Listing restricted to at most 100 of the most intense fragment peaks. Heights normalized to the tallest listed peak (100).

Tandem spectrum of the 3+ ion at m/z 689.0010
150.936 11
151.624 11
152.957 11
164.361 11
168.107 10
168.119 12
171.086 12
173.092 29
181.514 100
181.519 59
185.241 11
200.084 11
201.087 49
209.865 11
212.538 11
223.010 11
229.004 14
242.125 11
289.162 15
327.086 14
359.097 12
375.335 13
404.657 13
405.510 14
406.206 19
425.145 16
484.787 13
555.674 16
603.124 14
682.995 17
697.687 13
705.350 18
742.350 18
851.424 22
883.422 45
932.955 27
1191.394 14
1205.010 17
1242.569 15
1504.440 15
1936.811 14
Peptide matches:
- AEVGQVVKTDM[+15.9949]GETTVDNR	low, 60%
Neutral mass: 2063.981 Da
Fragment annotation:
b2 201.087
y16²⁺ 883.422
a2 173.092
y17²⁺ 932.955
y16-CH4SO²⁺ 851.424
y6 705.350
prec-H2O³⁺ 682.995
y2 289.162

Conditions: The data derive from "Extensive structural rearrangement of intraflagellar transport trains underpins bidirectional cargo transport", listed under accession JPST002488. Source organism: Chlamydomonas reinhardtii. The study determines the structure of retrograde intraflagellar transport trains in Chlamydomonas cilia using cryo-electron tomography and in situ cross-linking mass spectrometry. Cilia from a temperature-sensitive dynein-2 mutant, shifted to the restrictive temperature to enrich retrograde trains, were cross-linked with DSSO during deciliation. Size-exclusion fractions of the digest were analysed by LC-MS in two independent preparations. Experimental condition: strain: CC-4422 (dhc1b-3, mt+); genotype: dhc1b-3 temperature-sensitive dynein-2 heavy chain mutant; material: cilia; treatment: 34 °C for 10 hours, in situ DSSO cross-linking; medium: Tris-acetate-phosphate (TAP); extract: DSSO cross-linked peptides, size exclusion chromatography fraction; fraction: SEC C4. Digestion of the proteins employed trypsin. The mass spectrometer was Orbitrap Eclipse.